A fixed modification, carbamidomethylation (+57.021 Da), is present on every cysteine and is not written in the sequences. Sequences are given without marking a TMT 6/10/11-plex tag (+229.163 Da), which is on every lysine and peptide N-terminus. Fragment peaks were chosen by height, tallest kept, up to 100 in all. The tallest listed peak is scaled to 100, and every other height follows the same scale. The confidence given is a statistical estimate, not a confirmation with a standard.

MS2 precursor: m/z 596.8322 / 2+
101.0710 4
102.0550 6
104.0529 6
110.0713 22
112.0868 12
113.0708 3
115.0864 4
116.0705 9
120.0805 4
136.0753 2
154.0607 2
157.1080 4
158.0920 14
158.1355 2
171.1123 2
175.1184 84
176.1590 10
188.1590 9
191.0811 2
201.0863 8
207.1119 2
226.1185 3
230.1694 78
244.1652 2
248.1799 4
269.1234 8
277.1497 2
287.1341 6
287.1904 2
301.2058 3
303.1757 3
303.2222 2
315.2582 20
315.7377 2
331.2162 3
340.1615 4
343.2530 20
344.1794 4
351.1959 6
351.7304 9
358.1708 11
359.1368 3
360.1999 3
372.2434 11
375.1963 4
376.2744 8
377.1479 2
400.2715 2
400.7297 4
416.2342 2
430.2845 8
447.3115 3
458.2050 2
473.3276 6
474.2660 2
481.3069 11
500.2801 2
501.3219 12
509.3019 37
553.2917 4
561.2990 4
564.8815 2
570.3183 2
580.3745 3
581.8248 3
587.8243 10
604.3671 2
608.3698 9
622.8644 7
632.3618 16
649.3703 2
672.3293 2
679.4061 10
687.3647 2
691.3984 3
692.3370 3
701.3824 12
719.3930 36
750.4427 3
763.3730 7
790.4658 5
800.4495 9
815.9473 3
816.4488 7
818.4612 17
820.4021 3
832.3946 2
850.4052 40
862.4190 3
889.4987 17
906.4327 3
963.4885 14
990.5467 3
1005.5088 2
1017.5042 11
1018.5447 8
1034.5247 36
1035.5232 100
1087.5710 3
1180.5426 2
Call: ISAMSVAER (near certain)
PTMs: only the fixed ones; Chemical formula: C47[13C]4H90N13[15N]O16S; Matched intensity: 51%; Bonds covered: 8 of 8; Organism: Nematostella vectensis; Observed mass: 1191.650 Da
Ion assignments:
ion	m/z
y1	175.1184
y3	375.1963
y4	474.2660
y5	561.2990
y6	692.3370
y7	763.3730
y8	850.4052
b1	343.2530
b2	430.2845
b3	501.3219
b4	632.3618
b5	719.3930
b6	818.4612
b7	889.4987
b8	1018.5447
y1-H2O	157.1080
y1-NH3	158.0920
y2-NH3	287.1341
y3-NH3	358.1708
y8-H2O	832.3946
b5-H2O	701.3824
b6-H2O	800.4495
a1	315.2582
a3	473.3276
a4	604.3671
a5	691.3984
a6	790.4658
a8	990.5467
parent-H2O(2+)	587.8243
internal-SAMS	377.1479
imm(E)	102.0550
imm(M)	104.0529
imm(R-NH3)	112.0868
whole tag	230.1694

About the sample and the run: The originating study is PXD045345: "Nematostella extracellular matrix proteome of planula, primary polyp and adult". Biological source: Nematostella vectensis. Recorded for this sample: material: decellularized mesoglea (extracellular matrix). The proteins underwent trypsin digestion. MS instrument: Q Exactive.